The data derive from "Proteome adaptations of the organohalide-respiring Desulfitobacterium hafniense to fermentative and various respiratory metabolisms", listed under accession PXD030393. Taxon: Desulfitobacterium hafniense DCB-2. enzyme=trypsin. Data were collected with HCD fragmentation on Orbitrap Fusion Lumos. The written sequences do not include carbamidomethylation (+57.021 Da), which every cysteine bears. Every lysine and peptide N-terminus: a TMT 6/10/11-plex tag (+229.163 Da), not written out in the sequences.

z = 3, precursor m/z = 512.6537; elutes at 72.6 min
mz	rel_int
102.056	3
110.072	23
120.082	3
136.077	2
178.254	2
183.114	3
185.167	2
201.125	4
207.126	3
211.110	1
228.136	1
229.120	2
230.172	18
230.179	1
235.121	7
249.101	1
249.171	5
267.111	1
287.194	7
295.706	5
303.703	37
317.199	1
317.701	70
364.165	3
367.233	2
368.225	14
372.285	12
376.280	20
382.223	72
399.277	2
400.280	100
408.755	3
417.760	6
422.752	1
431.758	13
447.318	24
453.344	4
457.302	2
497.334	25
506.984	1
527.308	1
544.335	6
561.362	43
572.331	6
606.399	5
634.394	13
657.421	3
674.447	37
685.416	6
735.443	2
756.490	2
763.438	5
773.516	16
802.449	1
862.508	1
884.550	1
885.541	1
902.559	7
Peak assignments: 110.072 -> H immonium, 201.125 -> internal Q(+0.98)V-CO, 207.126 -> internal PH-CO, 228.136 -> internal LN, 229.120 -> internal Q(+0.98)V, 230.172 -> intact tag, 235.121 -> internal PH, 267.111 -> internal HQ(+0.98), 287.194 -> b(1), 317.701 -> b(4)++, 364.165 -> internal PHQ(+0.98), 372.285 -> a(2), 376.280 -> y(1), 382.223 -> b(5)++, 400.280 -> b(2), 422.752 -> b(6)-H2O++, 431.758 -> b(6)++, 447.318 -> y(2), 497.334 -> b(3), 506.984 -> precursor-NH3+++, 544.335 -> y(3)-NH3, 561.362 -> y(3), 572.331 -> b(9)-NH3++, 606.399 -> a(4), 634.394 -> b(4), 657.421 -> y(4)-NH3, 674.447 -> y(4), 735.443 -> a(5), 756.490 -> y(5)-NH3, 763.438 -> b(5), 773.516 -> y(5), 862.508 -> b(6), 885.541 -> y(6)-NH3, 902.559 -> y(6)
Candidates, best first:
* GIPHQ(+0.98)VLNAK, almost certain, 99%
Calculated mass: 1534.9237 Da
Explained intensity: 84%
Bonds covered: 9 of 9
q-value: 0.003
Species: Desulfitobacterium hafniense
Neutral mass: 1534.939 Da